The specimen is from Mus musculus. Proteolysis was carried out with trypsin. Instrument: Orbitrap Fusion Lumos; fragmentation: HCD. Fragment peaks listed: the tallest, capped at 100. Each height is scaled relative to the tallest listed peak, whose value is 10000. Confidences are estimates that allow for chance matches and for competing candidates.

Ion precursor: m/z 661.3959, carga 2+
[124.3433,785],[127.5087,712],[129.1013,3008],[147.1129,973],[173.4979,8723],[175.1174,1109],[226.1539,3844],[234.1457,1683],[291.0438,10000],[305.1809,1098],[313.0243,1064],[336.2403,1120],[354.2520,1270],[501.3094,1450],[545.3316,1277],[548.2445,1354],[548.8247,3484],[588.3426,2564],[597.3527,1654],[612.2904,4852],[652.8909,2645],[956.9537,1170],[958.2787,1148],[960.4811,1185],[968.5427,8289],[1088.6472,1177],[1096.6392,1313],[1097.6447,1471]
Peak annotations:
mz,ion
147.1129,y1
234.1457,y2
305.1809,y3
501.3094,y5
588.3426,y6
968.5427,y10
1096.6392,y11
548.8247,y11^2
597.3527,y12^2
226.1539,b2
354.2520,b3
1088.6472,b11
129.1013,y1-H2O
336.2403,b3-H2O
652.8909,precursor-NH3^2
1097.6447,y11+i
Best hit: KPKPSPVSPVASK
Confidence: 0.99
Other contenders: nothing close
PTMs: none
Chemical formula: C60H104N16O17
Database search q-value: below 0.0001
Source protein: E3 ubiquitin-protein ligase RNF213 (Rnf213, E9Q555)
Position in protein: 267-279
Species: Mus musculus
Precursor neutral mass: 1320.777 Da